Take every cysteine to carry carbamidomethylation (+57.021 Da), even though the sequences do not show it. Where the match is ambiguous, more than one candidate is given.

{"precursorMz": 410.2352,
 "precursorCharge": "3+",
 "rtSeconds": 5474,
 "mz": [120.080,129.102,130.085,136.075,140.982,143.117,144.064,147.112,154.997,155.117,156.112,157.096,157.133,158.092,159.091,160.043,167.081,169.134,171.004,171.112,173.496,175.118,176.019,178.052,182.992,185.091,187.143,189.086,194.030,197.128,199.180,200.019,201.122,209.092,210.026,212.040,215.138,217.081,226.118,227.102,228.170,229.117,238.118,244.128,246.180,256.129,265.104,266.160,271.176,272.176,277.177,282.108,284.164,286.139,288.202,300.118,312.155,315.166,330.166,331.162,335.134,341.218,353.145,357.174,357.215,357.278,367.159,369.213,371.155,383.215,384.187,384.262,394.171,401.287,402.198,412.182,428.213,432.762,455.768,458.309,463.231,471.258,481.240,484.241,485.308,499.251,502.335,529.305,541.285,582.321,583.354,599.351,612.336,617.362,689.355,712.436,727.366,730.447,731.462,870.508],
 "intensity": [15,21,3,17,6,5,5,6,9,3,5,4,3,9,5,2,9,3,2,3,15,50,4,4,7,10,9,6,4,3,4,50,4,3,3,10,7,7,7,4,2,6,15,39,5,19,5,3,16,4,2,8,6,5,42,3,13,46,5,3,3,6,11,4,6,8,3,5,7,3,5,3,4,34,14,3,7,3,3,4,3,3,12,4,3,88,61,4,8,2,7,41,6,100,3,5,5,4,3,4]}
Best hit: KDPSAIDTLLR
Conf.: 99%
PTMs: none; Chemical formula: C53H93N15O18; Calculated monoisotopic mass: 1227.6823 Da; Mass error: +1.2 ppm; Matched intensity: 63%; Cleavages seen: 8 of 10; Protein: Interferon-induced protein with tetratricopeptide repeats 2 (Ifit2, Q64112); Position in protein: 239-249; Order not fixed by the main ion series: K1-D2, P3-S4
Fragment ions:
157.096	int(PS-CO)
158.092	y(1)-NH3
167.081	int(PS-H2O)
175.118	y(1)
185.091	int(PS)
187.143	int(TL-CO)
189.086	int(DT-CO)
197.128	int(TL-H2O)
201.122	int(ID-CO)
215.138	int(TL)
217.081	int(DT)
226.118	b(2)-H2O
227.102	b(2)-NH3
229.117	int(ID)
238.118	int(PSA-H2O)
244.128	b(2)
256.129	int(PSA)
271.176	y(2)-NH3
282.108	int(DPS-H2O)
288.202	y(2)
300.118	int(DPS)
312.155	int(IDT-H2O)
330.166	int(IDT)
357.215	y(6)-NH3++
369.213	int(PSAI)
371.155	int(DPSA)
384.262	y(3)-NH3
401.287	y(3)
428.213	b(4)
471.258	a(5)
481.240	b(5)-H2O
484.241	int(PSAID)
485.308	y(4)-NH3
499.251	b(5)
502.335	y(4)
599.351	y(5)-H2O
612.336	b(6)
617.362	y(5)
712.436	y(6)-H2O
727.366	b(7)
730.447	y(6)
870.508	y(8)-H2O

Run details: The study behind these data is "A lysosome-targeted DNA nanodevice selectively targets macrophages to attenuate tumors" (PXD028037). Derived from Mus musculus. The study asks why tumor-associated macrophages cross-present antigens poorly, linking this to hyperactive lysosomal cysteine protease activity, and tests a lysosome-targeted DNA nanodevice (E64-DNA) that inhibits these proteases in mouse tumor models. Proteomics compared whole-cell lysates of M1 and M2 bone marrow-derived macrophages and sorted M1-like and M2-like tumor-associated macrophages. Digestion protease: trypsin. Instrument = Orbitrap Fusion Lumos; fragmentation = HCD.